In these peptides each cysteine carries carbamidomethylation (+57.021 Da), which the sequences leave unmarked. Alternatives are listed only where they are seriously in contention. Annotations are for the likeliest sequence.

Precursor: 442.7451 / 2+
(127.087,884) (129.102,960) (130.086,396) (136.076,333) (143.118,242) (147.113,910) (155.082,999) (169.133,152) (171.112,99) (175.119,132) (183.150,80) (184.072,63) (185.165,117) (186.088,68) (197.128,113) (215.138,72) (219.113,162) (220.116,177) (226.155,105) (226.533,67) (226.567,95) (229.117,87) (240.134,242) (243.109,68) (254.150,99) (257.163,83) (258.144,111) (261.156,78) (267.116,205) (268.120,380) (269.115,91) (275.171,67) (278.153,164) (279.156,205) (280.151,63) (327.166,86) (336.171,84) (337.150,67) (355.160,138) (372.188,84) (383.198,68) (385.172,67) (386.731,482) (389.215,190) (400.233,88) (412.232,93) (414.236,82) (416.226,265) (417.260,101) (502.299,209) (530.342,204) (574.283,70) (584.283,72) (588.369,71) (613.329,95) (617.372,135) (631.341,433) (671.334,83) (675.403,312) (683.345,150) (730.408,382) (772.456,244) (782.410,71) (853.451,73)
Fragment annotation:
y1: 147.113
y2: 275.171
y3: 389.215
y4: 502.299
y5: 631.341
y6: 730.408
y7++: 414.236
b2: 155.082
b3: 254.150
y1-H2O: 129.102
y1-NH3: 130.086
y2-H2O: 257.163
y2-NH3: 258.144
y3-NH3: 372.188
y5-H2O: 613.329
a2: 127.087
a3: 226.155
internal-PV-CO: 169.133
internal-PV: 197.128
internal-VE: 229.117
internal-NQ: 243.109
Proposed sequence: GPVEINQK (99%)
Mods: none
Formula: C38H65N11O13
Theoretical neutral mass: 883.4763 Da
Precursor error: -0.8 ppm
Bonds covered: 7 of 7
Source protein: phosphoribosylamine--glycine ligase (Ferpe_1968, H9UES3)
Neutral mass: 883.476 Da
Residues whose order the peaks leave open: none

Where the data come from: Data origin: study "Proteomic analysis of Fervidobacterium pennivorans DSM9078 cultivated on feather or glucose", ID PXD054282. Sample source (organism): Fervidobacterium pennivorans DSM 9078. Proteins were extracted by bead-beating, briefly run into SDS-PAGE as a single band, alkylated and digested with trypsin. Peptides were analysed on an Orbitrap Exploris 480 in data-dependent mode and quantified by spectral counting. Recorded for this sample: strain: DSM 9078; genome: CP003260. The proteins had been digested by trypsin. The data come from Orbitrap Exploris 480.